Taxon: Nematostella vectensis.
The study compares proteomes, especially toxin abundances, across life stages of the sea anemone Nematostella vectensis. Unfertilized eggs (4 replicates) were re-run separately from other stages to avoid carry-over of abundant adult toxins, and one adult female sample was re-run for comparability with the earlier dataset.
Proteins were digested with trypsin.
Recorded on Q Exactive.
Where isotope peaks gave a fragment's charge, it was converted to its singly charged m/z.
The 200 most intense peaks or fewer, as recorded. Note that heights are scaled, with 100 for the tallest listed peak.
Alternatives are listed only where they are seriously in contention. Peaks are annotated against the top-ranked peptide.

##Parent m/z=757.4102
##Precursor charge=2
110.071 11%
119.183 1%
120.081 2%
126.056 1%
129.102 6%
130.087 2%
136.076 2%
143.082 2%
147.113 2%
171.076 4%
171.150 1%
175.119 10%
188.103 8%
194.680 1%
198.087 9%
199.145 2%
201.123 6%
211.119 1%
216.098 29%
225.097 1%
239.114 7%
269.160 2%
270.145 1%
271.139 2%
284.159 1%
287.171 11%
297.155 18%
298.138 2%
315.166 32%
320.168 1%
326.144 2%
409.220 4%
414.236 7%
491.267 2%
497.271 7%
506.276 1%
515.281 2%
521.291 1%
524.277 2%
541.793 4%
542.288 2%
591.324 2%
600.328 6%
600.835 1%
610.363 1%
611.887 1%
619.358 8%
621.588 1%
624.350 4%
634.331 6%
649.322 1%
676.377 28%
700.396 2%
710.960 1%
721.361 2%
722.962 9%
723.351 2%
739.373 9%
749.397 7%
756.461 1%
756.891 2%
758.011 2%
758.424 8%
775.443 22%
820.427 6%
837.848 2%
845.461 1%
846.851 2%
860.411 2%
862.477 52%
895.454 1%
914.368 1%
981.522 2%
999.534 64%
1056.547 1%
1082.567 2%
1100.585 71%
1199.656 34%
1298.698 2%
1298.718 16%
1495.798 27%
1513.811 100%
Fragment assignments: y(1) +R (175.119), y(3) +YA (409.220), y(5) +PI (619.358), y(6) +G (676.377), y(7) +V (775.443), y(8) +S (862.477), y(9) +H (999.534), y(10) +T (1100.585), y(11) +V (1199.656), y(11) 2+ (600.328), y(12) +V (1298.718), y(13) 2+ +T (700.396), b(2) +NT (216.098), b(3) +V (315.166), b(4) +V (414.236), b(5) +T (515.281), b(7) +HS (739.373), b(9) +VG (895.454), y(8)-NH3 (845.461), y(9)-H2O (981.522), y(9)-H2O 2+ (491.267), y(10)-H2O (1082.567), y(10)-H2O 2+ (541.793), y(10)-NH3 2+ (542.288), y(11)-H2O 2+ (591.324), b(2)-H2O (198.087), b(3)-H2O (297.155), b(3)-NH3 (298.138), b(5)-H2O (497.271), b(6)-H2O (634.331), b(7)-H2O (721.361), b(8)-H2O (820.427), a(2) (188.103), a(3) (287.171), prec (1513.811), internal VV-CO (171.150), internal VV (199.145), internal TV (201.123), internal TH-CO (211.119), internal HS (225.097), internal TH (239.114), internal THS (326.144), immonium H (110.071), immonium Y (136.076), y(11) 2+ isotope (600.835)
Peptide matches:
#1 NTVVTHSVGPIYAR (0.99)
PTMs: none | Chemical formula: C67H108N20O20 | Theoretical neutral mass: 1512.8049 Da | Cleavages seen: 11 of 13 | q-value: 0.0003 | Precursor neutral mass: 1512.806 Da